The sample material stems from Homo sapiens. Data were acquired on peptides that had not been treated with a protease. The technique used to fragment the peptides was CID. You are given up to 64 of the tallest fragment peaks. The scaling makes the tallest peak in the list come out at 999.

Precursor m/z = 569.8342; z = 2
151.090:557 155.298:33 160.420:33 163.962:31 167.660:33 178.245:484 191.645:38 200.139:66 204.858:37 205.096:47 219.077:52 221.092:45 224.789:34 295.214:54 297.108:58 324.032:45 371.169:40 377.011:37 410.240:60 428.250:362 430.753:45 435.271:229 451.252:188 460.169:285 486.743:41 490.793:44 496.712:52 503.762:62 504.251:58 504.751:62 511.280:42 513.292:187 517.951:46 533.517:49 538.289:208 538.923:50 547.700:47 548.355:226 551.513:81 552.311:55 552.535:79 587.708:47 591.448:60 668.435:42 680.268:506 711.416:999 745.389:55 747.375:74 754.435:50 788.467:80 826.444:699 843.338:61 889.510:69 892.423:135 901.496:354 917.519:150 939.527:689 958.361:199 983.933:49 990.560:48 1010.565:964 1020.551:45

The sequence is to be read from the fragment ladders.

Given a precursor m/z of 569.8342 and a charge of 2+, the neutral mass equals 1137.654 Da.

In the y series, reading runs from the C-terminus and begins at water plus a proton (19.018):
y? 435.271: +416.253 = residues left unassigned
y? 548.355: +113.084 = L/I
y? 711.416: +163.061 = Y
y? 826.444: +115.028 = D
y? 939.527: +113.083 = L/I
y? 1010.565: +71.038 = A
Step from the last y ion to MH+: 128.10 = K

For the b series, read from the N-terminus and start from a proton (1.007):
b2 200.139: +199.132 = perhaps A + K (order unknown)
b4 428.250: +228.111 = perhaps D + L/I, or E + V, or M + P (order unknown)

From these steps alone: KALDYL[416.253]. Leu and Ile weigh the same, so both are written L.

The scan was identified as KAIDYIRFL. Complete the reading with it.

The gap of 416.253 is RFL, calculated 416.254.
Whole peptide: calculated 1137.655 Da, measured 1137.654.

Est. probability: 99%
Assigned peaks: 435.271 = y3, 548.355 = y4, 711.416 = y5, 826.444 = y6, 939.527 = y7, 1010.565 = y8, 200.139 = b2, 428.250 = b4, 430.753 = b7++, 295.214 = b3-H2O, 410.240 = b4-H2O